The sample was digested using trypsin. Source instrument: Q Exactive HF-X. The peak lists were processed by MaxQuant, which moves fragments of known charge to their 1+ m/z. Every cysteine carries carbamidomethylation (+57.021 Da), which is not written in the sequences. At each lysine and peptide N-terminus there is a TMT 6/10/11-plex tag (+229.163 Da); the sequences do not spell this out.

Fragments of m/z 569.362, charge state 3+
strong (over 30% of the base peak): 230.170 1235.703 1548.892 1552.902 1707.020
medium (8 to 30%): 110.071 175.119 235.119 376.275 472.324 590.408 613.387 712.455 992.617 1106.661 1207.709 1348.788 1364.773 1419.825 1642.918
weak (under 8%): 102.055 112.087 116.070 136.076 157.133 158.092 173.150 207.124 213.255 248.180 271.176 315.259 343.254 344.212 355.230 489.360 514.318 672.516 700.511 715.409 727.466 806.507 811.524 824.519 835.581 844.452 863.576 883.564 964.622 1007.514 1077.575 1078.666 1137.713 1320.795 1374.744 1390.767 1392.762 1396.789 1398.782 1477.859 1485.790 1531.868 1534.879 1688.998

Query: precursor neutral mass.
A neutral mass of 1705.064 Da follows from (m/z − 1.00728) × 3.

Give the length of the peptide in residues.
It has 12 residues.

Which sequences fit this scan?
NLGVVVAPHTLK
Est. probability: 99%

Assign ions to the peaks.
{"110.071": "imm. H", "230.170": "cleaved tag", "344.212": "b1", "355.230": "y4-H2O²⁺", "376.275": "y1", "489.360": "y2", "514.318": "b3", "590.408": "y3", "613.387": "b4", "712.455": "b5", "727.466": "y4", "806.507": "y5-H2O", "811.524": "b6", "824.519": "y5"}